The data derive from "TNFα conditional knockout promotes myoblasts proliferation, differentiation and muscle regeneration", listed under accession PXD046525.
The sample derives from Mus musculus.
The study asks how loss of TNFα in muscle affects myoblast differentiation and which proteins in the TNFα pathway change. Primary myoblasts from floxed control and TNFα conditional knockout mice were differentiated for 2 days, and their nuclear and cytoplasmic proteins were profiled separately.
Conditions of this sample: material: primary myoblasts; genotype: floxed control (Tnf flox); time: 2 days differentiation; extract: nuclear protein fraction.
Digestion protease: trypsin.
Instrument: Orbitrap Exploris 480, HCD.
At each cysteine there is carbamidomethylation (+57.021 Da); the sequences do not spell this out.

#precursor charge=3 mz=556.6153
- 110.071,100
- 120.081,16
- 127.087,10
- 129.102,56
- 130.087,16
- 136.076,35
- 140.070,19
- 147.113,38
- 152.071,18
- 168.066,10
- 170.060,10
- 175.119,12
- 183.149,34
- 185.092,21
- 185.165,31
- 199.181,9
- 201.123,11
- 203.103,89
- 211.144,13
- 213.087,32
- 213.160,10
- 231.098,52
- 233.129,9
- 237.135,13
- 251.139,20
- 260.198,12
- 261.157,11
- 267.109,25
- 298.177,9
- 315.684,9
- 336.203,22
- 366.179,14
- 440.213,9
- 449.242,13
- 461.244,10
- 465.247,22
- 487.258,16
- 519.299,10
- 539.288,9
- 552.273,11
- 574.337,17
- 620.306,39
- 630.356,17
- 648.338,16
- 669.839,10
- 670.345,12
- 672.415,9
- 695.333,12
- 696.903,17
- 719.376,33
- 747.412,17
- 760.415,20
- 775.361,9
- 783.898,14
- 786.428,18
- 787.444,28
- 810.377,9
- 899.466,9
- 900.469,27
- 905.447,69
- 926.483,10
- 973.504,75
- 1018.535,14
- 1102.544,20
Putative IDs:
  TEVVHEPEVEQMLK - high
PTMs: none
Elemental formula: C72H118N18O25S
Precursor error: +0.3 ppm
Cleavages seen: 11 of 13
Source protein: Stonin-1 (Ston1, Q8CDJ8)
Protein's organism: Mus musculus
Order not fixed by the main ion series: P7-E8, Q11-M12
Assigned peaks:
- 110.071,100 "immonium H"
- 120.081,16 "unknown"
- 127.087,10 "unknown"
- 129.102,56 "y1-H2O"
- 130.087,16 "y1-NH3"
- 136.076,35 "unknown"
- 140.070,19 "unknown"
- 147.113,38 "y1"
- 152.071,18 "unknown"
- 168.066,10 "unknown"
- 170.060,10 "unknown"
- 175.119,12 "unknown"
- 183.149,34 "unknown"
- 185.092,21 "unknown"
- 185.165,31 "unknown"
- 199.181,9 "unknown"
- 201.123,11 "unknown"
- 203.103,89 "a2"
- 211.144,13 "unknown"
- 213.087,32 "b2-H2O"
- 213.160,10 "unknown"
- 231.098,52 "b2"
- 233.129,9 "unknown"
- 237.135,13 "int(VH)"
- 251.139,20 "unknown"
- 260.198,12 "y2"
- 261.157,11 "unknown"
- 267.109,25 "int(HE)"
- 298.177,9 "unknown"
- 315.684,9 "unknown"
- 336.203,22 "int(VVH)"
- 366.179,14 "int(VHE)"
- 440.213,9 "unknown"
- 449.242,13 "unknown"
- 461.244,10 "unknown"
- 465.247,22 "int(EVVH)"
- 487.258,16 "y8++"
- 519.299,10 "y4"
- 539.288,9 "unknown"
- 552.273,11 "unknown"
- 574.337,17 "unknown"
- 620.306,39 "y10++"
- 630.356,17 "unknown"
- 648.338,16 "y5"
- 669.839,10 "y11++"
- 670.345,12 "y11++ M+1"
- 672.415,9 "unknown"
- 695.333,12 "b6"
- 696.903,17 "unknown"
- 719.376,33 "y12++"
- 747.412,17 "y6"
- 760.415,20 "unknown"
- 775.361,9 "unknown"
- 783.898,14 "y13++"
- 786.428,18 "unknown"
- 787.444,28 "unknown"
- 810.377,9 "unknown"
- 899.466,9 "unknown"
- 900.469,27 "unknown"
- 905.447,69 "unknown"
- 926.483,10 "unknown"
- 973.504,75 "y8"
- 1018.535,14 "unknown"
- 1102.544,20 "y9"